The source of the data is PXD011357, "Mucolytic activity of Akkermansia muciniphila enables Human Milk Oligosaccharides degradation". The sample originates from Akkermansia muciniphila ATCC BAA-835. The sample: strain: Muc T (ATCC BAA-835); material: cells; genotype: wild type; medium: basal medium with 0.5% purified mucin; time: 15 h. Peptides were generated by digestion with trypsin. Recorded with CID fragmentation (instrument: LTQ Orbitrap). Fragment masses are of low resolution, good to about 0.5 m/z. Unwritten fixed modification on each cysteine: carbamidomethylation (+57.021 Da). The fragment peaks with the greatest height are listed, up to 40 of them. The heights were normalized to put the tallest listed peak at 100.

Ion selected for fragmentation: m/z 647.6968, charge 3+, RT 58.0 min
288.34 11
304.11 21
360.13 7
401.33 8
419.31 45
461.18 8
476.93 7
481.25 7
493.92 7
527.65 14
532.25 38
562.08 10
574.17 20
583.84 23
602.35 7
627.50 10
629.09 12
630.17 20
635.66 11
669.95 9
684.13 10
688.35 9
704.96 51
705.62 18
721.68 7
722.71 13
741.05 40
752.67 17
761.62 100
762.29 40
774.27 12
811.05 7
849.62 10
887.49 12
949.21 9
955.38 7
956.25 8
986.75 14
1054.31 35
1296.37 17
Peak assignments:
| m/z | ion |
|---|---|
| 304.11 | y2 |
| 419.31 | y3 |
| 532.25 | y4 |
| 774.27 | y6 |
| 887.49 | y7 |
| 986.75 | y8 |
| 493.92 | y8 2+ |
| 627.50 | y11 2+ |
| 684.13 | y12 2+ |
| 741.05 | y13 2+ |
| 461.18 | b4 |
| 574.17 | b5 |
| 688.35 | b6 |
| 955.38 | b9 |
| 1054.31 | b10 |
| 527.65 | b10 2+ |
| 705.62 | b13 2+ |
| 761.62 | b14 2+ |
Peptide: ELAFLNPGLVIELIDER (0.99)
Modifications: none
Formula: C89H145N21O27
Calculated monoisotopic mass: 1940.0619 Da
Precursor mass error: +3.4 ppm
Intensity explained: 57%
Protein match: DNA gyrase subunit B (gyrB, B2URM5)
Protein positions: 210-226
Organism: Akkermansia muciniphila
Neutral mass: 1940.069 Da
Stretches of unproven order: E1-F4, P7-L9, E12-L13, E16-R17